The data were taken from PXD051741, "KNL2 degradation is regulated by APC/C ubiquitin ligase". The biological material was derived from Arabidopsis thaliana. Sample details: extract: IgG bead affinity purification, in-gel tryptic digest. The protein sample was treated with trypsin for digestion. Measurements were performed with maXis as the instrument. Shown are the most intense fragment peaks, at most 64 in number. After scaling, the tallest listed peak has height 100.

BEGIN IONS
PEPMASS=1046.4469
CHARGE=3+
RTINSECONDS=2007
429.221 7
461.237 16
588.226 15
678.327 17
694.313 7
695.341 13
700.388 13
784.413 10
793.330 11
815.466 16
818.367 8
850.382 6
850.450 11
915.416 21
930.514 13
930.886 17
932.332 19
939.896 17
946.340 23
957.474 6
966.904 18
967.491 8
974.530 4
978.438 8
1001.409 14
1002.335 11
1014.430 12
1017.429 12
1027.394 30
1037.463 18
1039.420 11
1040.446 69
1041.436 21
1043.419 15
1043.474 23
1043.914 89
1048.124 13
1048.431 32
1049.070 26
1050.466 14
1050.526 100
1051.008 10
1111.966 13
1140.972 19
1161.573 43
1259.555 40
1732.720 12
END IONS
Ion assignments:
461.237	y4
588.226	b5
694.313	y12(2+)
695.341	y6
818.367	y14(2+)
915.416	y8
930.886	b16-H2O(2+)
939.896	b16(2+)
1039.420	b18-NH3(2+)
1040.446	precursor-H2O(3+)
1043.474	y9
1111.966	b19(2+)
1259.555	y11
1732.720	b15-H2O
Match: QENSEGAQEHQYTFTQSEQGYAYENAK [90%]
Monoisotopic mass: 3136.3282 Da; Error: -3.0 ppm; Share of listed intensity explained: 30%; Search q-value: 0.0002; Observed mass: 3136.319 Da; Order not fixed by the main ion series: Q1-E5, G6-T13, F14-T15, S17-E18, G20-Y21, A22-Y23, E24-K27